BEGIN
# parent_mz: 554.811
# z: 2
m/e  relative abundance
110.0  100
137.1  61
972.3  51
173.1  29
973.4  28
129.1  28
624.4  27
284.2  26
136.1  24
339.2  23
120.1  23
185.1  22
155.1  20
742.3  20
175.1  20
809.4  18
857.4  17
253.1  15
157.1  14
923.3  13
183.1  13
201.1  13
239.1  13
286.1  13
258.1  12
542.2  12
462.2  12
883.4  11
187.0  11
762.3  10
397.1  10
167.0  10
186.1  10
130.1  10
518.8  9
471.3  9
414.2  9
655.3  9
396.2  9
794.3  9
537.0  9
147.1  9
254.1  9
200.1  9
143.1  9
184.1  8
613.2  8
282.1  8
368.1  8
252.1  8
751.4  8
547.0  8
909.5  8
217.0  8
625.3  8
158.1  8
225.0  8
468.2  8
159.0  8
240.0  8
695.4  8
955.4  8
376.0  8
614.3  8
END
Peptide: K(+8.01)YGQPIQMK(+8.01) (firm)
PTMs: a heavy SILAC label on K1 and a heavy SILAC label on K9 | Explained intensity: 33% | Bonds covered: 6 of 8 | Source protein: Heat shock 70 kDa protein 4L (HSPA4L, O95757) | Residues: 683-691 | Precursor neutral mass: 1107.607 Da | Order not fixed by the main ion series: G3-Q4, P5-I6
Fragment ions: 137.1 = y1-H2O | 972.3 = y8 | 973.4 = y8 13C | 624.4 = y5 | 136.1 = Y immonium | 339.2 = b3-H2O | 155.1 = y1 | 809.4 = y7 | 286.1 = y2 | 414.2 = y3 | 396.2 = y3-H2O | 282.1 = b2-H2O | 625.3 = y5 13C | 468.2 = b4-NH3 | 695.4 = b6 | 955.4 = y8-NH3

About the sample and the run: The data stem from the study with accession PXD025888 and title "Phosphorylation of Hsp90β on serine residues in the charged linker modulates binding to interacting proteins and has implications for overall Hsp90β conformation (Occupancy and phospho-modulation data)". Taxonomy: Homo sapiens. MS instrument: Orbitrap Fusion. Fragment tolerance: 0.5 m/z.